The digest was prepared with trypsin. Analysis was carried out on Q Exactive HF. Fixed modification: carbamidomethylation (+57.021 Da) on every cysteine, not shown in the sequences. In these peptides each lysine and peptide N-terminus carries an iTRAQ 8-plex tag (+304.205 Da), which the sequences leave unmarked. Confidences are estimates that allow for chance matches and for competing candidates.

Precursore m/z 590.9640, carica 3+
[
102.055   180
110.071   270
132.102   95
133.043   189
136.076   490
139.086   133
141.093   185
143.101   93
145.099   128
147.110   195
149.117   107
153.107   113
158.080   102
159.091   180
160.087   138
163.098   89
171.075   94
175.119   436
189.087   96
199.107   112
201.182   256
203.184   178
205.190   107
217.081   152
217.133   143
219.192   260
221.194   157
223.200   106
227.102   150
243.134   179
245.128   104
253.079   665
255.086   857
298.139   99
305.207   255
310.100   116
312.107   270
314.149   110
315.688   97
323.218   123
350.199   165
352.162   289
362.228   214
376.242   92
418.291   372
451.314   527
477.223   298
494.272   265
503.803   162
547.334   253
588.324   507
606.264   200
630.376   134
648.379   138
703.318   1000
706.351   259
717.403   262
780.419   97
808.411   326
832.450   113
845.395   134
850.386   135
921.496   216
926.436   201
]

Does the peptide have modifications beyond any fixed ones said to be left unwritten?
None to report.

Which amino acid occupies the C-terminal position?
Arginine, symbol R.

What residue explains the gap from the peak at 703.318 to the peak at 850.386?
For a gap of 147.068, the match is phenylalanine (F), with residue mass 147.068.

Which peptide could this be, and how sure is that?
  LETCLFPEAACR: firm

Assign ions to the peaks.
703.318 [y6]; 175.119 [y1]; 418.291 [b1]; 808.411 [b4]; 477.223 [y4]; 352.162 [y6++]; 547.334 [b2]; 921.496 [b5]; 606.264 [y5]; 133.043 [immonium C(cam)]; 102.055 [immonium E]; 648.379 [b3]; 850.386 [y7]; 630.376 [b3-H2O]; 298.139 [internal PEA]; 780.419 [a4]

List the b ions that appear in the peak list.
b1, b2, b3, b4 and b5.

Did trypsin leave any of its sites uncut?
No, none.

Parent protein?
Spz3 (C7M84_024586, A0A3R7MP46), residues 187 to 198; it is shared, with other genes numbering 1.